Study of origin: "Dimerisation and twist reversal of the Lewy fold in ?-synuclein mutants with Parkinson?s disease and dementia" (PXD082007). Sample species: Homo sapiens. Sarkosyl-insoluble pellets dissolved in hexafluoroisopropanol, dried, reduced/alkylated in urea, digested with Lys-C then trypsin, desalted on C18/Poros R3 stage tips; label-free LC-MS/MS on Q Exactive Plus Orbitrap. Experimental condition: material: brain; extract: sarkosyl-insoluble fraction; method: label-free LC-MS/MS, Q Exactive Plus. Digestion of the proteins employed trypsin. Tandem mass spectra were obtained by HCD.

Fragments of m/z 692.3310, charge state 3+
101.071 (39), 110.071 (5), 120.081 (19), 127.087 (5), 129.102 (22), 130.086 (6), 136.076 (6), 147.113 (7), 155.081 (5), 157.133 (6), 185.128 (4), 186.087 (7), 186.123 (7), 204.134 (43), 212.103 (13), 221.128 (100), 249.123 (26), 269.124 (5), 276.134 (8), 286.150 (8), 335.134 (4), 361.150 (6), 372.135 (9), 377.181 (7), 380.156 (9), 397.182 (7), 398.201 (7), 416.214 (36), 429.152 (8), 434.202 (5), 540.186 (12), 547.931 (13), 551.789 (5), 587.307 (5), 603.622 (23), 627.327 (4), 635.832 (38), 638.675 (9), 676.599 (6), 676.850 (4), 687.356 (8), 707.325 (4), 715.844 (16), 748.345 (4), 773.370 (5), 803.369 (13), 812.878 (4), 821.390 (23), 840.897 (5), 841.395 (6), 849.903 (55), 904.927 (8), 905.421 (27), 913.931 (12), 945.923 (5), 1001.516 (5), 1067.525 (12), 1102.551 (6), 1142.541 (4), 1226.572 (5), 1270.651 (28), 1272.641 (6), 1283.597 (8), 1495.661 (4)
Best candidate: TFQGPNC(+57.02)PATC(+57.02)GRVLPDGK
Chance of being right: 99%
Mods: carbamidomethylation on C7 and carbamidomethylation on C11; Formula: C87H139N27O28S2; Calculated mass: 2073.9724 Da; Precursor error: -0.6 ppm; Intensity explained: 77%; Cleavages seen: 11 of 18; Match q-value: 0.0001; Precursor neutral mass: 2073.971 Da
Assignments:
a2: 221.128
y16++: 849.903
y2: 204.134
immonium Q: 101.071
y12++: 635.832
y4: 416.214
y12: 1270.651
y17-NH3++: 905.421
b2: 249.123
y15++: 821.390
y1-H2O: 129.102
immonium F: 120.081
y13++: 715.844
internal PN: 212.103
y17++: 913.931
internal PNC(+57.02): 372.135
internal GPNC(+57.02): 429.152
y17-H2O++: 904.927
internal FQ: 276.134
internal QG: 186.087
y1: 147.113
b3: 377.181
y2-H2O: 186.123
internal QGPN: 397.182
y4-H2O: 398.201
y10: 1102.551
y16-NH3++: 841.395
y1-NH3: 130.086
y9: 1001.516
y11++: 587.307
internal GP-CO: 127.087
internal GPN: 269.124
y16-H2O++: 840.897
internal GP: 155.081
b4: 434.202
y10++: 551.789
y15-NH3++: 812.878
y13-NH3++: 707.325